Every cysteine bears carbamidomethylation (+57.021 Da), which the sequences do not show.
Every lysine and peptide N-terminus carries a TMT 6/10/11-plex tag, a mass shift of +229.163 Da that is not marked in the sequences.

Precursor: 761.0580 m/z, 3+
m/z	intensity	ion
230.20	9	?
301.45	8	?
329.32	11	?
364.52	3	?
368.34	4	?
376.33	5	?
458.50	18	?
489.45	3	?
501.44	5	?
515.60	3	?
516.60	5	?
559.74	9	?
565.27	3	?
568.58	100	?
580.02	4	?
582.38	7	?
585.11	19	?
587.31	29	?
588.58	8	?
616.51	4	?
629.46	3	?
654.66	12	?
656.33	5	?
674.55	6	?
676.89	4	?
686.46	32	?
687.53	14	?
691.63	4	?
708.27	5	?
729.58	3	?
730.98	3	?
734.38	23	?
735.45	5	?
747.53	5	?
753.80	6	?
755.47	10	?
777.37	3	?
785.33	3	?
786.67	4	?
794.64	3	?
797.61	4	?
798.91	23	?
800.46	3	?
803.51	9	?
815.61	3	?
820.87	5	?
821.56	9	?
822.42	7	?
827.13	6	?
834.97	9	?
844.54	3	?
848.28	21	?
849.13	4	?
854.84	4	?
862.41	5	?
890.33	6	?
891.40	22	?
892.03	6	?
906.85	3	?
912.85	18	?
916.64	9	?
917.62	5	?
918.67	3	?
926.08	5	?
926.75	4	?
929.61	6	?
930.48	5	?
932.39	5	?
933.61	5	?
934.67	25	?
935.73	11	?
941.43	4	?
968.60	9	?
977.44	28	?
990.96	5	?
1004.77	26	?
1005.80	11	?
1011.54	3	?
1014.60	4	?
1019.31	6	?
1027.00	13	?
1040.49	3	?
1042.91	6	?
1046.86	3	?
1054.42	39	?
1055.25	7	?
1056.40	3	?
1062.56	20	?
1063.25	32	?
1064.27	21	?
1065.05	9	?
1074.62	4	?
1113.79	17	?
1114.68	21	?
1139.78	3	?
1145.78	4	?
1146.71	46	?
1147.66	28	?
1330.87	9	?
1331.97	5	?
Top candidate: unidentified

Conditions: The material is from Mus musculus. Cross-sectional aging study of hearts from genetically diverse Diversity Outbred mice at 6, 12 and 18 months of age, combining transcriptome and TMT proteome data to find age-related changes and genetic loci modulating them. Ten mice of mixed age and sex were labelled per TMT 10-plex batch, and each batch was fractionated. Whole hearts lysed in SDS buffer, reduced/alkylated, methanol/chloroform precipitated, Lys-C/trypsin digested, TMT 10-plex labelled, basic reversed-phase fractionated into 24 fractions, LC-MS/MS on Orbitrap Fusion. Conditions of this sample: strain: Diversity Outbred; material: heart; mixed in run: 10 mice of ages 6, 12 and 18 months, both sexes. enzyme=trypsin. Precursors were fragmented using CID; instrument: Orbitrap Fusion. Low-resolution MS/MS; allow 0.5 m/z on fragment masses.